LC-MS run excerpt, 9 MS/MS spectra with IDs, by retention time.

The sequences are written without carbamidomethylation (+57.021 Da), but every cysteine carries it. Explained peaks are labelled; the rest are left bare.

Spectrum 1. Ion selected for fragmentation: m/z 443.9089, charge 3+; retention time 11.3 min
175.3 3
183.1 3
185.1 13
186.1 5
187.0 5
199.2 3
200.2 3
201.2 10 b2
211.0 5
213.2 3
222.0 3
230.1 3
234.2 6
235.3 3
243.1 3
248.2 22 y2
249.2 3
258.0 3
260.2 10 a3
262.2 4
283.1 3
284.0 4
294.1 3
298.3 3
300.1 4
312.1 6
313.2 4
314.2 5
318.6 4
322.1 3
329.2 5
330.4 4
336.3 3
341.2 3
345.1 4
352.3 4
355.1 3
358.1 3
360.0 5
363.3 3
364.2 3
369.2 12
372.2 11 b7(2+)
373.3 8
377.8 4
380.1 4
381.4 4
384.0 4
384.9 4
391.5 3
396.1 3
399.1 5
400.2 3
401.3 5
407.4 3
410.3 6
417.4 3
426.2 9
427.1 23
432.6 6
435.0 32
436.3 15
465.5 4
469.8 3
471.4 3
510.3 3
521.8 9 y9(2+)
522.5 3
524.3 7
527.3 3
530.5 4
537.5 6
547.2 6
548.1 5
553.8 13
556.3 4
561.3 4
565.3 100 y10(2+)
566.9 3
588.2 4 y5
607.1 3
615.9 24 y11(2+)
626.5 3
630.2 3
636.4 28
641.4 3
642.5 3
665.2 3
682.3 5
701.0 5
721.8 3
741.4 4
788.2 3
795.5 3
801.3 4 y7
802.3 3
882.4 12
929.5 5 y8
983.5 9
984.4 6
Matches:
1. VTSLQGRPQDTK (prob. 90%)
2. AENAGLSSAAGLLR (prob. 5%)
Modified residues: none
Formula: C55H96N18O20
Monoisotopic mass: 1328.7048 Da
Measured neutral mass: 1328.705 Da

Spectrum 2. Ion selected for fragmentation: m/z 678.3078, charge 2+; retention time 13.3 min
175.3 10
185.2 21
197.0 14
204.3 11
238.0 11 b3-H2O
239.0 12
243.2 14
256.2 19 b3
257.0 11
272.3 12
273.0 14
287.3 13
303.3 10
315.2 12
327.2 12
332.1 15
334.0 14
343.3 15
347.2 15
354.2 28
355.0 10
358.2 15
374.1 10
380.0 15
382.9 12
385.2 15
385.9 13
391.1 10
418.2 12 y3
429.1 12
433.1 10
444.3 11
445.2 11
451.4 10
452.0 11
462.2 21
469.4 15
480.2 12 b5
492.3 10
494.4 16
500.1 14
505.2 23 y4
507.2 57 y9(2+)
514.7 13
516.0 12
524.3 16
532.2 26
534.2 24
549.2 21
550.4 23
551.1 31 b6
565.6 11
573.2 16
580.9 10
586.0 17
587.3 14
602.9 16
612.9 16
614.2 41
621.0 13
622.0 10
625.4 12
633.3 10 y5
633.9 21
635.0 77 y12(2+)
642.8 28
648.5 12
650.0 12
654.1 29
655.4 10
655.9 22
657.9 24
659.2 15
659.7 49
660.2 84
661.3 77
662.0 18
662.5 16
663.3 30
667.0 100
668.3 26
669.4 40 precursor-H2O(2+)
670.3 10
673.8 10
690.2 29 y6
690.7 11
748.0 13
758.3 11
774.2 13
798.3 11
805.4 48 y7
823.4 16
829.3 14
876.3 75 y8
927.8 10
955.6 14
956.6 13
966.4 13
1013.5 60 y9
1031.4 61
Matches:
1. SPASHADGQSGWR (prob. 99%)
Modified residues: none
Formula: C56H82N20O20
Monoisotopic mass: 1354.6014 Da
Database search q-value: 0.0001
Measured neutral mass: 1354.601 Da

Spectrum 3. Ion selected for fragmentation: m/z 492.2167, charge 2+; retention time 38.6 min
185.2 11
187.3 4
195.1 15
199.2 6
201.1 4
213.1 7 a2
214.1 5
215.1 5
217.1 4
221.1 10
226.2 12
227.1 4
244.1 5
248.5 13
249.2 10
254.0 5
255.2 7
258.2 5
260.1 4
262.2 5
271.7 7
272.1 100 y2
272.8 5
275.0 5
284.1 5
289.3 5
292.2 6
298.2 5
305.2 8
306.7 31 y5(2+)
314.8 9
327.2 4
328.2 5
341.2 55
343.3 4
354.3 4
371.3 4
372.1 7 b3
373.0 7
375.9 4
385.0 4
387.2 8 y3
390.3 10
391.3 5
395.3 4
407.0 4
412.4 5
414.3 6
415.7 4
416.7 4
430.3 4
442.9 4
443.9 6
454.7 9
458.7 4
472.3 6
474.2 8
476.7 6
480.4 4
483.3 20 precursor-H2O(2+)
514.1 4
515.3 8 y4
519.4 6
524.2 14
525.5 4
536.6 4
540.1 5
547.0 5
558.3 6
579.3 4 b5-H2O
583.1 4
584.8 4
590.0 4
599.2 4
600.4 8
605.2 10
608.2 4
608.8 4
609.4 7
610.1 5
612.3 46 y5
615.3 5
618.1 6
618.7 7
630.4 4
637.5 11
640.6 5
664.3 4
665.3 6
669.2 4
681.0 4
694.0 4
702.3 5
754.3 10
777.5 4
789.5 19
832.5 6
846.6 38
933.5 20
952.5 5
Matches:
1. [-17.0265]-QEMPQDPR (prob. 90%)
Modified residues: cyclisation to pyroglutamate on the N-terminus
Formula: C40H62N12O15S
Monoisotopic mass: 982.4178 Da
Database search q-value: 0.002
Measured neutral mass: 982.419 Da

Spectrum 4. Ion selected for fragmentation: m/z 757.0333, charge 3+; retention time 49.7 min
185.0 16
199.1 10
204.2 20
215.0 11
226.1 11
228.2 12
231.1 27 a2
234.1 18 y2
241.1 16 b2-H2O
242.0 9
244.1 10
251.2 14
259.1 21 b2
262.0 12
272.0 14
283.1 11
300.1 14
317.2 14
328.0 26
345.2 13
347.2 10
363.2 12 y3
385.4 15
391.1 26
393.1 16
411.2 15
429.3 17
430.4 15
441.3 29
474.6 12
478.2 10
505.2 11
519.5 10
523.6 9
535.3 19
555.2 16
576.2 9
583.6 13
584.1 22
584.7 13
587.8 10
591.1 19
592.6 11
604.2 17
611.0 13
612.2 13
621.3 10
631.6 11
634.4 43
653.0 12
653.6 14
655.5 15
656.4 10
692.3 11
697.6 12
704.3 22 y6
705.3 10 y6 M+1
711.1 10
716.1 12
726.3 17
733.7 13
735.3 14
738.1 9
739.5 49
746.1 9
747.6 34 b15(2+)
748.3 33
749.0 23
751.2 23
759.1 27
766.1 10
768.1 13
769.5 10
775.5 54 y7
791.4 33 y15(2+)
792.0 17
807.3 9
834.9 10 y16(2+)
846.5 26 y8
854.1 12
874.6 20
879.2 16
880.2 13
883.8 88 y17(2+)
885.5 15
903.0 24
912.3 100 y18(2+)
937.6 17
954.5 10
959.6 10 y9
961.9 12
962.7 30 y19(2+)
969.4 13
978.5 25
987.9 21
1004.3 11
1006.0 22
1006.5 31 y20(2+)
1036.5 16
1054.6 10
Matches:
1. EESTGPSPTHTGELAAIEVESK (prob. 99%)
Modified residues: none
Formula: C95H153N25O39
Monoisotopic mass: 2268.0758 Da
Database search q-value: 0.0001
Measured neutral mass: 2268.078 Da

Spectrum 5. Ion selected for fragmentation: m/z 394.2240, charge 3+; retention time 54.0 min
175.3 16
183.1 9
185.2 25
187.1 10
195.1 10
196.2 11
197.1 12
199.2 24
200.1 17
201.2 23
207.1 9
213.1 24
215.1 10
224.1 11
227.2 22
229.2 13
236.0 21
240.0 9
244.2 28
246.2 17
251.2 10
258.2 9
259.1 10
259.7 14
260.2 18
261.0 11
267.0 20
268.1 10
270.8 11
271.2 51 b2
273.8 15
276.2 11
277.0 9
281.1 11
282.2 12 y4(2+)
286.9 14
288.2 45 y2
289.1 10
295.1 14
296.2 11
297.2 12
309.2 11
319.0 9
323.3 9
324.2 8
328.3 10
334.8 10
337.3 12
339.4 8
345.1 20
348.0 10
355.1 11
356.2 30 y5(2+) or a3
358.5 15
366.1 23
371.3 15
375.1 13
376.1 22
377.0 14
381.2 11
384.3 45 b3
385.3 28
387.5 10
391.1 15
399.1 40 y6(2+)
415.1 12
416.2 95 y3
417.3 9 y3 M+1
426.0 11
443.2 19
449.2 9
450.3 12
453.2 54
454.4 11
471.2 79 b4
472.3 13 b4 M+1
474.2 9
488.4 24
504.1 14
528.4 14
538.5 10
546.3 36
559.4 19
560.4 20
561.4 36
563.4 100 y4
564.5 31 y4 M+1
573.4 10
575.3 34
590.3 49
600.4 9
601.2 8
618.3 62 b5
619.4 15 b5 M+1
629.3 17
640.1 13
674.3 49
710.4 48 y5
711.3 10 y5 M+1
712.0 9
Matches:
1. RNLSFFQLR (prob. 99%)
Modified residues: none
Formula: C54H85N17O13
Monoisotopic mass: 1179.6513 Da
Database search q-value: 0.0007
Measured neutral mass: 1179.650 Da

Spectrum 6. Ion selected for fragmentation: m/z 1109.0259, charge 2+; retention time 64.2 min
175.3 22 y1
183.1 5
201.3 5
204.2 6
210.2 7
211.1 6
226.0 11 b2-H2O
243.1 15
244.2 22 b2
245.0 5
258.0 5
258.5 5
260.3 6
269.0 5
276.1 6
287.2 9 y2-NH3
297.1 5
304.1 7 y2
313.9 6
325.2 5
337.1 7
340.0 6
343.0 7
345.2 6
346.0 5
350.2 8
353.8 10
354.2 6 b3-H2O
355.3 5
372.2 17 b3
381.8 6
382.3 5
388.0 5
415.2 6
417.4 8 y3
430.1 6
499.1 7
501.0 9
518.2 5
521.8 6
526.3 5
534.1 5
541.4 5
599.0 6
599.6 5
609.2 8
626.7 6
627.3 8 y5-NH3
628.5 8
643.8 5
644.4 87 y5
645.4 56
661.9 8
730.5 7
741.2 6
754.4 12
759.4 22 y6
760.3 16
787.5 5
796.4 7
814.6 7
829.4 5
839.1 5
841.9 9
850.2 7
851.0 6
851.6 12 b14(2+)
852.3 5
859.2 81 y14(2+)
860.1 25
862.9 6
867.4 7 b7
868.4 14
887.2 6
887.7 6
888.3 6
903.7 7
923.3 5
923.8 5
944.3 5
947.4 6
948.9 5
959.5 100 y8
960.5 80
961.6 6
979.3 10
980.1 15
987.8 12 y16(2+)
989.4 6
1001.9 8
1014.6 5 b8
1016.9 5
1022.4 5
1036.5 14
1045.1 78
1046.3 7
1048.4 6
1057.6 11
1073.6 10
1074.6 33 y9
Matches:
1. ENQEPLRFEDAEDQVLER (prob. 99%)
Modified residues: none
Formula: C93H145N27O36
Monoisotopic mass: 2216.0346 Da
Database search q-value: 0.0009
Measured neutral mass: 2216.037 Da

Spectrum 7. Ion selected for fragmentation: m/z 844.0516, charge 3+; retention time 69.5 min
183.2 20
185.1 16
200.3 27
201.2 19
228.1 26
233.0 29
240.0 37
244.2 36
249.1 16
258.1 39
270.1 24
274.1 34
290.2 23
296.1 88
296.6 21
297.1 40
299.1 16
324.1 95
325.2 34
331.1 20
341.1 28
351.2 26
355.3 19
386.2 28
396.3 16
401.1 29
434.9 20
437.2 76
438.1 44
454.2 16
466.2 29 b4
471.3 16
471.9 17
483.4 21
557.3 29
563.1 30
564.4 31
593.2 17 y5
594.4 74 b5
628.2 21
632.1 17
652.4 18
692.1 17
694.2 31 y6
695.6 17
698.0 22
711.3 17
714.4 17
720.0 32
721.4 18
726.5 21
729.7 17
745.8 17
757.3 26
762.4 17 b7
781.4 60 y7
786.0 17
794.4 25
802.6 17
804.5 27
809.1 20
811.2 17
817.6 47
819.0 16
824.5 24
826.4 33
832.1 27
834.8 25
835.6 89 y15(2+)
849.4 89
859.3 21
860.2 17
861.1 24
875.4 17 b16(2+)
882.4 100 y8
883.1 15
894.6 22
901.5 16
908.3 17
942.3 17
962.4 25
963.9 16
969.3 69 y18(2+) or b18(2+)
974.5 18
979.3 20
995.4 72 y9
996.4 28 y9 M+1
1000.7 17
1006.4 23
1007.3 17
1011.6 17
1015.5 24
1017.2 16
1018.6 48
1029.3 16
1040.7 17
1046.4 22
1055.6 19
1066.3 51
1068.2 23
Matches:
1. [-17.0265]-QPEQQPAVCEAEGQLTSTSETTR (prob. 90%)
Modified residues: cyclisation to pyroglutamate on the N-terminus
Formula: C102H164N30O43S
Monoisotopic mass: 2529.1289 Da
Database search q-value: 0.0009
Measured neutral mass: 2529.133 Da

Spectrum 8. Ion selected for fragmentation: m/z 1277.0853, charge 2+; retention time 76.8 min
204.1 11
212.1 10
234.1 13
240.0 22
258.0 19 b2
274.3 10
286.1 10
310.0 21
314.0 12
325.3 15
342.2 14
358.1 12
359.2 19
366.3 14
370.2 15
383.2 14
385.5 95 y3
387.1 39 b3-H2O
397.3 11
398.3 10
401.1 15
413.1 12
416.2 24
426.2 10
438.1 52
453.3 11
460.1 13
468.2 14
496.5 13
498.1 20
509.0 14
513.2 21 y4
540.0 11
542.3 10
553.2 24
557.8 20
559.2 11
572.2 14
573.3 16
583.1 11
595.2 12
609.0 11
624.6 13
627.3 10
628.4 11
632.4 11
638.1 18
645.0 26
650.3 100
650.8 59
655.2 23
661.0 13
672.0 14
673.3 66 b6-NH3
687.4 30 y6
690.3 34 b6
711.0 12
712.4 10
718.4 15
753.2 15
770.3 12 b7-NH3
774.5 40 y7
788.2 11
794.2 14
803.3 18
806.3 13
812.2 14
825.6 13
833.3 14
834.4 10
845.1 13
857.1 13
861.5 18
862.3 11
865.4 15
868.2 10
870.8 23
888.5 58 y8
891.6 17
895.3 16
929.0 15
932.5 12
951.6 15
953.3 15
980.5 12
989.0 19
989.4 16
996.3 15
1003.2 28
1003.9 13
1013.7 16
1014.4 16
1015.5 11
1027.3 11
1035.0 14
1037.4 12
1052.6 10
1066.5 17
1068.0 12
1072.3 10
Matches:
1. EQFGNNPFSSLAGNSDNSSSQPLR (prob. 90%)
Modified residues: none
Formula: C106H161N33O41
Monoisotopic mass: 2552.1528 Da
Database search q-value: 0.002
Measured neutral mass: 2552.156 Da

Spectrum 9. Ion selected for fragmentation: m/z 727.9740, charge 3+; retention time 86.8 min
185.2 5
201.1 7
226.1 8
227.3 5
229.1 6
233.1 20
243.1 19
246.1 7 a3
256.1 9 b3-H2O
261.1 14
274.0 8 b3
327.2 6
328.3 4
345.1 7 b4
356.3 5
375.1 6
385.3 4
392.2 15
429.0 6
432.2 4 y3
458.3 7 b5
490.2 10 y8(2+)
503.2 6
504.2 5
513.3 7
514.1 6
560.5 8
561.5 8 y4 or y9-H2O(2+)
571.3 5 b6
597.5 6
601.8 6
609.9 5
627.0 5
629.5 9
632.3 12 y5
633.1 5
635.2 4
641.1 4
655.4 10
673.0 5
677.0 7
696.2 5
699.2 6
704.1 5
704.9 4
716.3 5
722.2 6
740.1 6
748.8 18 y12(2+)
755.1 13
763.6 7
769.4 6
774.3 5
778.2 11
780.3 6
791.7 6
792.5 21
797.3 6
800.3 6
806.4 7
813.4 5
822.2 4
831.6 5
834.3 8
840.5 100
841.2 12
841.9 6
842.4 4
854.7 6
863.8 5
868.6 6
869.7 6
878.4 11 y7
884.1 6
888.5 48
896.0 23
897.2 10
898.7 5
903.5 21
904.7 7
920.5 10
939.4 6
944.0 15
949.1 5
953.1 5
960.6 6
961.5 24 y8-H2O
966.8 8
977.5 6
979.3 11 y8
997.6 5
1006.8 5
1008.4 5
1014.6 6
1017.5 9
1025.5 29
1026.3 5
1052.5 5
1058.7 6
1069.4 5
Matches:
1. DASALLDPMECTDMAEEQR (prob. 99%)
Modified residues: only the fixed ones
Formula: C86H140N24O36S3
Monoisotopic mass: 2180.9024 Da
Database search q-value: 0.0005
Measured neutral mass: 2180.900 Da

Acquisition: Sample origin: Mus musculus. Sample details: material: oncogene-expressing (E1A, HRas G12V) mouse embryonic fibroblasts; genotype: control shRNA (Renilla); medium: DMEM with 10% FBS. Digestion of the proteins employed trypsin. Run on Orbitrap Eclipse, fragmented with HCD. Fragment tolerance: 0.5 m/z.